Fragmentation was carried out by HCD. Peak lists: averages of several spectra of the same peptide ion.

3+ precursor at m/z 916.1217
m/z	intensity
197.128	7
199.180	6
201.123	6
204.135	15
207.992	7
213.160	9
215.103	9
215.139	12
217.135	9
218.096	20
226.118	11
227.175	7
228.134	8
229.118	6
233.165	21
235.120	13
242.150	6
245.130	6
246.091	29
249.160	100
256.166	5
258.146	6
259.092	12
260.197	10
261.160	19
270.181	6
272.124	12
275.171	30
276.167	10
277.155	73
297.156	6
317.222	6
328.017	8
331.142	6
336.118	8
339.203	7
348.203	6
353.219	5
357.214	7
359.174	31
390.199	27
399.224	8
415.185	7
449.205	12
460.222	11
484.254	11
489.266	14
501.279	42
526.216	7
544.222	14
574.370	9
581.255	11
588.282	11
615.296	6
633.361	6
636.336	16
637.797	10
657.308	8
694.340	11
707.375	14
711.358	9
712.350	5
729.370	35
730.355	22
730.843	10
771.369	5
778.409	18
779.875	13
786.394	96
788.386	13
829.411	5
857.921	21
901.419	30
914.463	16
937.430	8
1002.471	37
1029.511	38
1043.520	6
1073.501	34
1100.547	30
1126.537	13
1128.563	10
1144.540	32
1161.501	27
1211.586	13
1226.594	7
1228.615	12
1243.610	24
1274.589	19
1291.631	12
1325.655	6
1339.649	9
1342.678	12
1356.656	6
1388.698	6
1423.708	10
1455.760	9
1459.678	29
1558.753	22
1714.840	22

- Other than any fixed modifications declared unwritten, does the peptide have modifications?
  No, nothing to report.

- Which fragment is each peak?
  204.14,y2
275.17,y3
390.20,y4
489.27,y5
636.34,y6
707.38,y7
778.41,y8
1029.51,y11
1100.55,y12
1228.62,y13
1356.66,y14
1459.68,y15
1558.75,y16
779.88,y16²⁺
829.41,y17²⁺
1714.84,y18
857.92,y18²⁺
914.46,y19²⁺
1128.56,y23²⁺
277.16,b2
258.15,y3-NH3
1211.59,y13-NH3
1339.65,y14-NH3
771.37,y16-NH3²⁺
1226.59,y25-H2O²⁺
1291.63,b26-H2O²⁺
249.16,a2
213.16,int LV
215.10,int VD
256.17,int GVV
259.09,int EE
270.18,int IGV
272.12,int VDG
331.14,int VCQ
359.17,int GVVC
399.22,int EIGV
415.19,int DGLE

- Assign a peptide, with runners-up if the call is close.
  YLVDGLEEIGVVCQQAGGHAAFVDAGK (prob. 99%)